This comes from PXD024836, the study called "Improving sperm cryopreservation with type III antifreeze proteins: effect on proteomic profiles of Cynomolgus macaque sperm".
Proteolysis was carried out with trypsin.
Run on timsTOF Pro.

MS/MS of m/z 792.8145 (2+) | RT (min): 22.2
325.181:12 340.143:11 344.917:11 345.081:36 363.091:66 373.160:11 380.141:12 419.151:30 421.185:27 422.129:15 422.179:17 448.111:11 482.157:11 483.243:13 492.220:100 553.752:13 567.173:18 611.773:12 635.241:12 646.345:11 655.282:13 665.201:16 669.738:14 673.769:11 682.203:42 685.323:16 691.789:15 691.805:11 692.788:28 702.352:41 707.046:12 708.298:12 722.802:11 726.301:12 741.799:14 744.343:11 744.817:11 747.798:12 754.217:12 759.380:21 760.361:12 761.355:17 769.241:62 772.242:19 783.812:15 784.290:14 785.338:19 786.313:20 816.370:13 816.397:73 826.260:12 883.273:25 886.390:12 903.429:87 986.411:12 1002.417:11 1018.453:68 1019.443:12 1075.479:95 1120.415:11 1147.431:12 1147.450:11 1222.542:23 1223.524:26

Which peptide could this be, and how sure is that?
DSC(cam)FGDSGGPLAC(cam)NK, 0.99

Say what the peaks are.
421.185 is y3; 492.220 is y4; 702.352 is y6; 759.380 is y7; 816.397 is y8; 903.429 is y9; 1018.453 is y10; 1075.479 is y11; 1222.542 is y12; 611.773 is y12²⁺; 691.789 is y13²⁺; 363.091 is b3; 682.203 is b6; 769.241 is b7; 826.260 is b8; 883.273 is b9; 685.323 is y6-NH3; 726.301 is y14-H2O²⁺; 345.081 is b3-H2O; 783.812 is prec-H2O²⁺

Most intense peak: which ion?
m/z 492.220 is due to y4, that is, the last 4 residues (ACNK), charge 1+.

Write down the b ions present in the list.
b3, b6, b7, b8 and b9.

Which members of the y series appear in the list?
y3, y4, y6, y7, y8, y9, y10, y11, y12 and y13.

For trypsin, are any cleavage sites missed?
Zero.